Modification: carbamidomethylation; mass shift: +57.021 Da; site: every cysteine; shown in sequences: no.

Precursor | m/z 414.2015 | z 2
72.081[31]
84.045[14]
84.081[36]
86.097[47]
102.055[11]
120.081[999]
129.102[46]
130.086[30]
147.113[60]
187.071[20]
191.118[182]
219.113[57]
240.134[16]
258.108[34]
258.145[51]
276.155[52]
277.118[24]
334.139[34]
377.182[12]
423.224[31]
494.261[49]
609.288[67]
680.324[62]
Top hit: FADAFEK, probability 99%
PTMs: none | Chemical formula: C39H54N8O12 | Calculated monoisotopic mass: 826.3861 Da | Mass error: +2.8 ppm | Explained intensity: 95% | Protein: V-type ATP synthase beta chain (atpB, A3DHP1) | Location: 404-410 | Taxon: Acetivibrio thermocellus | Precursor neutral mass: 826.388 Da
Peak labels:
72.081[31] ?
84.045[14] immonium E-H2O
84.081[36] immonium K-NH3
86.097[47] ?
102.055[11] immonium E
120.081[999] immonium F
129.102[46] y1-H2O
130.086[30] y1-NH3
147.113[60] y1
187.071[20] internal AD
191.118[182] a2
219.113[57] b2
240.134[16] ?
258.108[34] internal ADA
258.145[51] y2-H2O
276.155[52] y2
277.118[24] internal FE
334.139[34] b3
377.182[12] ?
423.224[31] y3
494.261[49] y4
609.288[67] y5
680.324[62] y6

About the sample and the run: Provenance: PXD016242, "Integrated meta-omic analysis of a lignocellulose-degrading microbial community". Sample details: organism: SEM1b microbial consortium (Ruminiclostridium thermocellum, Coprothermobacter proteolyticus, Methanothermobacter thermautotrophicus and others); material: cells from culture; medium: spruce cellulose medium; time: 23 h. The enzyme used for digestion was trypsin. Instrument = Q Exactive; fragmentation = HCD.